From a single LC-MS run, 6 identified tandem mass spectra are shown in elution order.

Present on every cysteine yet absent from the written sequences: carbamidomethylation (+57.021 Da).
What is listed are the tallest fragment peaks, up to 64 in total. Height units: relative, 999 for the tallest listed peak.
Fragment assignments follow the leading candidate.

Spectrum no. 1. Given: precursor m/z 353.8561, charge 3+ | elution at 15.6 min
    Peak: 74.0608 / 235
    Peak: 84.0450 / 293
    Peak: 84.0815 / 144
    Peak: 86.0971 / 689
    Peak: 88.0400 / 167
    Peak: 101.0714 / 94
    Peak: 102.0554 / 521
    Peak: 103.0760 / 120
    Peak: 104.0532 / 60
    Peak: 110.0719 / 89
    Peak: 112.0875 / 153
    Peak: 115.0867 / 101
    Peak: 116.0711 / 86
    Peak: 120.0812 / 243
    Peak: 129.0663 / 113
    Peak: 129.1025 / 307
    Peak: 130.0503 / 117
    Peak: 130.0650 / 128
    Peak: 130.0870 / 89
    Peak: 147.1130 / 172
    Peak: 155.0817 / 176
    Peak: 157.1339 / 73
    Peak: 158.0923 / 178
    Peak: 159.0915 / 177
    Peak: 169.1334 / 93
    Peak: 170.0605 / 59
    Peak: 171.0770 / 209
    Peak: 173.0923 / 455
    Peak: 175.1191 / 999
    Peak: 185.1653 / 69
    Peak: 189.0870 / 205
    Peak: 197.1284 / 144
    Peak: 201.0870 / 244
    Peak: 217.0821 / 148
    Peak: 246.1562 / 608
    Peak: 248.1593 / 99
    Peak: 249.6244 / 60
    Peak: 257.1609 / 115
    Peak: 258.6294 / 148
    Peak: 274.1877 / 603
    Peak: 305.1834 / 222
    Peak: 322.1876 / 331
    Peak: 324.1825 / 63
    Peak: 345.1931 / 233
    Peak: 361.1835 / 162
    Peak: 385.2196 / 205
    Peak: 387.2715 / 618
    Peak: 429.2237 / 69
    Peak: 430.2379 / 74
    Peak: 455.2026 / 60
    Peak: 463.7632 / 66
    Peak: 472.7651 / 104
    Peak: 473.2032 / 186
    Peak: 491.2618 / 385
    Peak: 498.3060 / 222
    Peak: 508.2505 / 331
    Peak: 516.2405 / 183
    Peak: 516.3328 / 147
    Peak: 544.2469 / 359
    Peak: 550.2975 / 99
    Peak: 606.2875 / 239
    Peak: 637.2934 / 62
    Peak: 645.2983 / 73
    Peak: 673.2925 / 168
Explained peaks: 175.1191 -> y(1) +R; 274.1877 -> y(2) +V; 387.2715 -> y(3) +L; 472.7651 -> y(9) 2+; 544.2469 -> b(6); 673.2925 -> b(7) +E; 158.0923 -> y(1)-NH3; 257.1609 -> y(2)-NH3; 498.3060 -> y(4)-H2O; 463.7632 -> y(9)-H2O 2+; 455.2026 -> b(5)-H2O; 88.0400 -> a(1); 645.2983 -> a(7); 84.0450 -> immonium E-H2O; 86.0971 -> immonium L/I; 102.0554 -> immonium E; 112.0875 -> immonium R-NH3
Possible sequences:
1. DSRGGAELVR	0.99
Monoisotopic mass: 1058.5469 Da
Explained intensity: 40%
Precursor neutral mass: 1058.546 Da

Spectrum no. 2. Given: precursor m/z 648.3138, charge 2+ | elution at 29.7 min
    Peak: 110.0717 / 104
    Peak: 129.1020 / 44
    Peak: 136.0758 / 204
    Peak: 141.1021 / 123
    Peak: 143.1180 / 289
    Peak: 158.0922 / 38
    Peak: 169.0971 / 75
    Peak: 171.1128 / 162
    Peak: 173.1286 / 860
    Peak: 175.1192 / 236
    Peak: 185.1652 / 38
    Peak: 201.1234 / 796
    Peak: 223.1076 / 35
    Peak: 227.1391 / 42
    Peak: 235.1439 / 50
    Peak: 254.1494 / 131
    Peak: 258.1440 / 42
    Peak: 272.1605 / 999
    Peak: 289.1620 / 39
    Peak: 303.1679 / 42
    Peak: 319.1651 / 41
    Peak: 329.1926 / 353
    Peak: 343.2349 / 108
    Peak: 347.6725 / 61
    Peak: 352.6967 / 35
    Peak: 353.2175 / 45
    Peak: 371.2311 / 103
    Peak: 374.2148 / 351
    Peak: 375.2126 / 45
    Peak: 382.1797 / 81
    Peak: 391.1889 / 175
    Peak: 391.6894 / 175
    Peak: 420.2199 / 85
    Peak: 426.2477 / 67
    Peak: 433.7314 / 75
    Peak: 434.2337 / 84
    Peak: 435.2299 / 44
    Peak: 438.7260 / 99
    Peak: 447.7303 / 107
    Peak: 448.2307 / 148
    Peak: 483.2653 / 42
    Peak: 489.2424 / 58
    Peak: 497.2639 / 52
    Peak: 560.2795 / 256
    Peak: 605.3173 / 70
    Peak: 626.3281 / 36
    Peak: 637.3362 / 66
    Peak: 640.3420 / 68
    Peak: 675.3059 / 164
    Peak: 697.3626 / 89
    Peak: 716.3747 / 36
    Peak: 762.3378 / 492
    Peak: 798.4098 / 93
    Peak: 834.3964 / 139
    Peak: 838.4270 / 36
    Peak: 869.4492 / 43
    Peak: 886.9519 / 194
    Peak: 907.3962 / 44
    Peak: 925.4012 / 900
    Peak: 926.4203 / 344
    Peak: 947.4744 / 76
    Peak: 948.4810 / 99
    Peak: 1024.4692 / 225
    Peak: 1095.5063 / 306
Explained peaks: 175.1192 -> y(1) +R; 374.2148 -> y(4) +AGA; 489.2424 -> y(5) +D; 560.2795 -> y(6) +A; 675.3059 -> y(7) +D; 762.3378 -> y(8) +S; 925.4012 -> y(9) +Y; 1024.4692 -> y(10) +V; 1095.5063 -> y(11) +A; 201.1234 -> b(2) +SI; 272.1605 -> b(3) +A; 371.2311 -> b(4) +V; 158.0922 -> y(1)-NH3; 907.3962 -> y(9)-H2O; 254.1494 -> b(3)-H2O; 353.2175 -> b(4)-H2O; 173.1286 -> a(2); 343.2349 -> a(4); 143.1180 -> int(AV-CO); 171.1128 -> int(AV); 136.0758 -> immonium Y
Possible sequences:
1. SIAVYSDADAGAR	0.99
Monoisotopic mass: 1294.6153 Da
Explained intensity: 64%
Precursor neutral mass: 1294.613 Da

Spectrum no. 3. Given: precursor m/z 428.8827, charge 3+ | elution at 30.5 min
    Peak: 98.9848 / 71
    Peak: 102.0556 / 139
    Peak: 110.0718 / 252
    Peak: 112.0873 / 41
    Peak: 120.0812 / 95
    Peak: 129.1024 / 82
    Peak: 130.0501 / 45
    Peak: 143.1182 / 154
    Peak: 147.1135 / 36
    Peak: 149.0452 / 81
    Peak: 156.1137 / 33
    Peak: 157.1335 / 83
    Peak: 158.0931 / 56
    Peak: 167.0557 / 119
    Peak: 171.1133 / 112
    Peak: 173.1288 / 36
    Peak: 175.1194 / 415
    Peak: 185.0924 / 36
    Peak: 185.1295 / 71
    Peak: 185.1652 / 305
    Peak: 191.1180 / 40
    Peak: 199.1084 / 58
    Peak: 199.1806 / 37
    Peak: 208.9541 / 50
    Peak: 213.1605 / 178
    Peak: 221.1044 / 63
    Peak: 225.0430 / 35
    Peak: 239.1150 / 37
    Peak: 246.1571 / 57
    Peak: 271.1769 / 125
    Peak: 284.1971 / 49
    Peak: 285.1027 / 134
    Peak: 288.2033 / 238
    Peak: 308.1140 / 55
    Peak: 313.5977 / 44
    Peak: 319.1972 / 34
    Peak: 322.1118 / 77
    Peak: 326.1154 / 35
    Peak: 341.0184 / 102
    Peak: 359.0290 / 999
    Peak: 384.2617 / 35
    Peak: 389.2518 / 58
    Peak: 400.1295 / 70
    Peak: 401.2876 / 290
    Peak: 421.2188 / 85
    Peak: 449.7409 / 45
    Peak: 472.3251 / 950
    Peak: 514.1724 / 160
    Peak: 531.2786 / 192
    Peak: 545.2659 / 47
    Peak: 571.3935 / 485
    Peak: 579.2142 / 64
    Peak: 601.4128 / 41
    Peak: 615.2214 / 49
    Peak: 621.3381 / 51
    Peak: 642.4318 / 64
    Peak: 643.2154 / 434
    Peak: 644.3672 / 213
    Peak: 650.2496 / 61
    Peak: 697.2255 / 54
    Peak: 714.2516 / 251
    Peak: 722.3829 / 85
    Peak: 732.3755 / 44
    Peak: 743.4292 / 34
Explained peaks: 175.1194 -> y(1) +R; 288.2033 -> y(2) +L; 401.2876 -> y(3) +L; 472.3251 -> y(4) +A; 571.3935 -> y(5) +V; 642.4318 -> y(6) +A; 285.1027 -> b(2) +M(+15.99)H; 400.1295 -> b(3) +D; 514.1724 -> b(4) +N; 643.2154 -> b(5) +E; 322.1118 -> b(5) 2+; 714.2516 -> b(6) +A; 158.0931 -> y(1)-NH3; 271.1769 -> y(2)-NH3; 384.2617 -> y(3)-NH3; 221.1044 -> b(2)-CH4SO; 579.2142 -> b(5)-CH4SO; 313.5977 -> b(5)-NH3 2+; 650.2496 -> b(6)-CH4SO; 697.2255 -> b(6)-NH3; 615.2214 -> a(5); 143.1182 -> int(AV-CO); 157.1335 -> int(AL-CO); 171.1133 -> int(AV); 185.1295 -> int(AL); 284.1971 -> int(VAL); 102.0556 -> immonium E; 110.0718 -> immonium H; 112.0873 -> immonium R-NH3
Possible sequences:
1. M(+15.99)HDNEAVALLR	0.99
Monoisotopic mass: 1283.6292 Da
Explained intensity: 59%
Precursor neutral mass: 1283.626 Da

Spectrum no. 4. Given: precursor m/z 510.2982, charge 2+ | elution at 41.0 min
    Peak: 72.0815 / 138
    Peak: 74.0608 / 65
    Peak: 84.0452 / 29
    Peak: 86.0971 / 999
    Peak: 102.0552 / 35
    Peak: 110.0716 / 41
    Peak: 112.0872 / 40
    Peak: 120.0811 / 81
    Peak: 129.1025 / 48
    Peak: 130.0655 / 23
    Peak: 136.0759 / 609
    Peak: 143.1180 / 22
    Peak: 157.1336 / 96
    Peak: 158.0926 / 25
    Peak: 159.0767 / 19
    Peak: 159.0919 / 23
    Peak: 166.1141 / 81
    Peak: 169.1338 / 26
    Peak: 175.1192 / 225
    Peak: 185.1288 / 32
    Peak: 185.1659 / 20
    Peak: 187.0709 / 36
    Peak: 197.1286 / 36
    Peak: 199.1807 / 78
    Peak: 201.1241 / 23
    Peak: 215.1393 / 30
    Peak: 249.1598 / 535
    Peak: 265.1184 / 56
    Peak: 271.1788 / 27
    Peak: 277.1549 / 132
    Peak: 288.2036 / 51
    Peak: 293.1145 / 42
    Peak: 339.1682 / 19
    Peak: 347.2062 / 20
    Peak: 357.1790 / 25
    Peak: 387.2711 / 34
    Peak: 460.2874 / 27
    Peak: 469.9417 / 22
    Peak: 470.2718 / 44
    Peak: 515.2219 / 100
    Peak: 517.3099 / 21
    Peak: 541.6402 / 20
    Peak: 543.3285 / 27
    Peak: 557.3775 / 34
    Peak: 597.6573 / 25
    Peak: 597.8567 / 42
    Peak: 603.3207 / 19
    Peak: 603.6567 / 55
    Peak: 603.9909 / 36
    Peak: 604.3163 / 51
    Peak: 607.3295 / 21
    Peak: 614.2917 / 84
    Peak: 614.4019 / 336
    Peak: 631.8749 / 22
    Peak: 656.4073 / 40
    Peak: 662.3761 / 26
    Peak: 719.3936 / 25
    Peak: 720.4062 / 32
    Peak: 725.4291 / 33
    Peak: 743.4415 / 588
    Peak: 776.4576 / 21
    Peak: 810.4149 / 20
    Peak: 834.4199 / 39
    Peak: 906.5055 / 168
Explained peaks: 175.1192 -> y(1) +R; 288.2036 -> y(2) +I; 387.2711 -> y(3) +V; 557.3775 -> y(5) +GL; 614.4019 -> y(6) +G; 743.4415 -> y(7) +E; 906.5055 -> y(8) +Y; 277.1549 -> b(2) +IY; 158.0926 -> y(1)-NH3; 271.1788 -> y(2)-NH3; 725.4291 -> y(7)-H2O; 249.1598 -> a(2); 159.0767 -> int(EG-CO); 187.0709 -> int(EG); 265.1184 -> int(YE-CO); 293.1145 -> int(YE); 357.1790 -> int(EGGL); 72.0815 -> immonium V; 84.0452 -> immonium E-H2O; 86.0971 -> immonium L/I; 102.0552 -> immonium E; 112.0872 -> immonium R-NH3; 136.0759 -> immonium Y
Possible sequences:
1. IYEGGLVIR	0.99
Monoisotopic mass: 1018.5811 Da
Explained intensity: 73%
Precursor neutral mass: 1018.582 Da
Looks chimeric with: ARGDDVPVLM(+15.99)LTAR, 3+, precursor 510.61. Ions: 347.2062 -> y(3); 460.2874 -> y(4); 515.2219 -> b(5); 614.2917 -> b(6); 720.4062 -> y(6); 810.4149 -> b(8)

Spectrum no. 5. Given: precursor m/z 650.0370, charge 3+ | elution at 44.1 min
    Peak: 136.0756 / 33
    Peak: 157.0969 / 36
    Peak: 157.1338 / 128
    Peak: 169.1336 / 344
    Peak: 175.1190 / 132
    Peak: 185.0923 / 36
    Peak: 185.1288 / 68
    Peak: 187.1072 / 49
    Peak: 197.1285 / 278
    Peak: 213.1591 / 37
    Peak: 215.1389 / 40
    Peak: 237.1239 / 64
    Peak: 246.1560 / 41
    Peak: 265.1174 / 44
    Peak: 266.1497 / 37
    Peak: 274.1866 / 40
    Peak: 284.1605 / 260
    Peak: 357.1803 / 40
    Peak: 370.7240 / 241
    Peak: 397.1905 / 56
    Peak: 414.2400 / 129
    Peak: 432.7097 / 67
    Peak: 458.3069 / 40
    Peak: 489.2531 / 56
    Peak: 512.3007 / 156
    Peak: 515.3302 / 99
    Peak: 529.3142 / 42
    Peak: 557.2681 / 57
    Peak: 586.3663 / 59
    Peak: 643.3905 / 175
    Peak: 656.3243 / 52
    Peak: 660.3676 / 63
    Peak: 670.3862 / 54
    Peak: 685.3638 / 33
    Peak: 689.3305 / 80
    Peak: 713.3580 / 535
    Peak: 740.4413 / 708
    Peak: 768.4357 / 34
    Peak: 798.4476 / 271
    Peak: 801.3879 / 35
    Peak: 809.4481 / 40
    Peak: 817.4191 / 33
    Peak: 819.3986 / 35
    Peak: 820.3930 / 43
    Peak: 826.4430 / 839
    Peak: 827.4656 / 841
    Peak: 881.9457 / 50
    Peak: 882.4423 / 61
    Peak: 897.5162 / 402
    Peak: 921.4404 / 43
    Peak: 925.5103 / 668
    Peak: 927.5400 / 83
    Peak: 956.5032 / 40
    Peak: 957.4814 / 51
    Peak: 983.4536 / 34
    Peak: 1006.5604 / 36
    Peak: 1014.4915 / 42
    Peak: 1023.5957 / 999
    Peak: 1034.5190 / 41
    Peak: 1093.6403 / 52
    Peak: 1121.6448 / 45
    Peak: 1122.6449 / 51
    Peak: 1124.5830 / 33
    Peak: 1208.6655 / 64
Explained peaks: 175.1190 -> y(1) +R; 458.3069 -> y(4) +AVL; 515.3302 -> y(5) +G; 586.3663 -> y(6) +A; 643.3905 -> y(7) +G; 740.4413 -> y(8) +P; 370.7240 -> y(8) 2+; 827.4656 -> y(9) +S; 414.2400 -> y(9) 2+; 1023.5957 -> y(11) +PV; 512.3007 -> y(11) 2+; 557.2681 -> b(5); 713.3580 -> b(7) +VG; 357.1803 -> b(7) 2+; 826.4430 -> b(8) +I; 925.5103 -> b(9) +V; 1208.6655 -> b(12) +PVS; 1006.5604 -> y(11)-NH3; 685.3638 -> a(7); 798.4476 -> a(8); 897.5162 -> a(9); 157.0969 -> int(VG); 169.1336 -> int(VP-CO); 185.0923 -> int(SP); 187.1072 -> int(VS); 197.1285 -> int(VP); 213.1591 -> int(IV); 266.1497 -> int(PVS-H2O); 284.1605 -> int(PVS)
Possible sequences:
1. ARAEEVGIVPVSPGAGAVLR	0.99
Monoisotopic mass: 1947.0902 Da
Explained intensity: 81%
Precursor neutral mass: 1947.089 Da

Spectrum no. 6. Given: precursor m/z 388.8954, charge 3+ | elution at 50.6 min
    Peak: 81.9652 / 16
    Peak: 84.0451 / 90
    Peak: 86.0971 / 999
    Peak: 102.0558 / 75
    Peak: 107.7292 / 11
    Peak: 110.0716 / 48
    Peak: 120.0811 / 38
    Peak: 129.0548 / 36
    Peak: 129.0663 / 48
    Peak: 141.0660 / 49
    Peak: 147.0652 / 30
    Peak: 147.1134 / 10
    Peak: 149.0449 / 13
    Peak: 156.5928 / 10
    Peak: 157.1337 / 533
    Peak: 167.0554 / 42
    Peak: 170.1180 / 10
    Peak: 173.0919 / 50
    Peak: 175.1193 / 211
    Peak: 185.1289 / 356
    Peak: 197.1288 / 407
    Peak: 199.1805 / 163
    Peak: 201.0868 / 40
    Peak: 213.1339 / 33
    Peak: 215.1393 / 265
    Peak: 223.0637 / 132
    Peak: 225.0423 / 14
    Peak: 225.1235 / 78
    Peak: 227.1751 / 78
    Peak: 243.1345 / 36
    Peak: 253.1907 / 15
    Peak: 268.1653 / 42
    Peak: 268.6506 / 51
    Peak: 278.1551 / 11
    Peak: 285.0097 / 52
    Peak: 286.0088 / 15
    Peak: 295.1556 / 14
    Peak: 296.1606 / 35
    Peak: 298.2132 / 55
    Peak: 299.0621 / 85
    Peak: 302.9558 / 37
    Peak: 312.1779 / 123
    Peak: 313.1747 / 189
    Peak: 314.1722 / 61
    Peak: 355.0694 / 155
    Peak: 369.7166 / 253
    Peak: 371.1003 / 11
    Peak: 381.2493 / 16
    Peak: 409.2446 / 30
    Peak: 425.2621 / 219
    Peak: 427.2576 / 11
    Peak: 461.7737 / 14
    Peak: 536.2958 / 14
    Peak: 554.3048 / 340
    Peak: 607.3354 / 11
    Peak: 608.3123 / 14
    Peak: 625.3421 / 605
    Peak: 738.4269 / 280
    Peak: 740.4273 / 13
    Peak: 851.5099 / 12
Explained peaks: 175.1193 -> y(1) +R; 312.1779 -> y(2) +H; 156.5928 -> y(2) 2+; 425.2621 -> y(3) +L; 213.1339 -> y(3) 2+; 554.3048 -> y(4) +E; 625.3421 -> y(5) +A; 313.1747 -> y(5) 2+; 738.4269 -> y(6) +L; 369.7166 -> y(6) 2+; 851.5099 -> y(7) +L; 461.7737 -> y(8) 2+ +A; 243.1345 -> b(2) +EL; 314.1722 -> b(3) +A; 427.2576 -> b(4) +L; 536.2958 -> y(4)-H2O; 268.6506 -> y(4)-H2O 2+; 607.3354 -> y(5)-H2O; 608.3123 -> y(5)-NH3; 225.1235 -> b(2)-H2O; 296.1606 -> b(3)-H2O; 409.2446 -> b(4)-H2O; 102.0558 -> a(1); 215.1393 -> a(2); 157.1337 -> int(LA-CO); 173.0919 -> int(AE-CO); 185.1289 -> int(LA); 199.1805 -> int(LL-CO); 201.0868 -> int(AE); 227.1751 -> int(LL); 298.2132 -> int(LAL); 84.0451 -> immonium E-H2O; 86.0971 -> immonium L/I; 110.0716 -> immonium H
Possible sequences:
1. ELALLAELHR	0.99
Monoisotopic mass: 1163.6663 Da
Explained intensity: 80%
Precursor neutral mass: 1163.664 Da

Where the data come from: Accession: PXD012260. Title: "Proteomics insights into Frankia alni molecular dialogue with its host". Organism of origin: Frankia alni ACN14a. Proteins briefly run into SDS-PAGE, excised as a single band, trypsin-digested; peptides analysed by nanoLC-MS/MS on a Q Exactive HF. Sample conditions: strain: ACN14a. The proteins had been digested by trypsin.